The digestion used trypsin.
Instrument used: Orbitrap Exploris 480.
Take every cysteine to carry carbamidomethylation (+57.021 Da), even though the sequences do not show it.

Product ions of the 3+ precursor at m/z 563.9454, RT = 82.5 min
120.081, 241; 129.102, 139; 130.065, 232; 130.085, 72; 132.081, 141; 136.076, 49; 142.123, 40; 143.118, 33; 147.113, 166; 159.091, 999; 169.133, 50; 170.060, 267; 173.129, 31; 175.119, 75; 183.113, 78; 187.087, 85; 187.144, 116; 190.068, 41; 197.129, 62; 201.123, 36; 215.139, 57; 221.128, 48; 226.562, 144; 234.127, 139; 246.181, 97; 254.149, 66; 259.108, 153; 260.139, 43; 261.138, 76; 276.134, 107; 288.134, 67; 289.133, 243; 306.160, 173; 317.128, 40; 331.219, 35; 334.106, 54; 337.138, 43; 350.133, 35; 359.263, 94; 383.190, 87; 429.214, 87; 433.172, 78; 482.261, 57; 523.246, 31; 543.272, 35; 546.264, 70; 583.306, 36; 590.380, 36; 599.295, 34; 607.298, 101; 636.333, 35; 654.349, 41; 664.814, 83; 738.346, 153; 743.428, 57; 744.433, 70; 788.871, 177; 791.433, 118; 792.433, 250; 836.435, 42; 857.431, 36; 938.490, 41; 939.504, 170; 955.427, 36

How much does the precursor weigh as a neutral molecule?
(m/z − 1.00728) × 3 = 1688.814 Da.

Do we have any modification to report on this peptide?
No, there is none to report.

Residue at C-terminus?
That is arginine (R).

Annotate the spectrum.
175.119 is y1 +R | 331.219 is y2 +R | 857.431 is y6 | 429.214 is y6++ | 543.272 is y8++ +LD | 607.298 is y9++ +Q | 664.814 is y10++ +D | 738.346 is y11++ +F | 788.871 is y12++ +T | 215.139 is b2 +IT | 955.427 is y7-NH3 | 197.129 is b2-H2O | 187.144 is a2 | 120.081 is F immonium | 136.076 is Y immonium

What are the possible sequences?
ITFDQLDSYFERR (almost certain)

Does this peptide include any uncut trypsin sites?
1 found, after R12.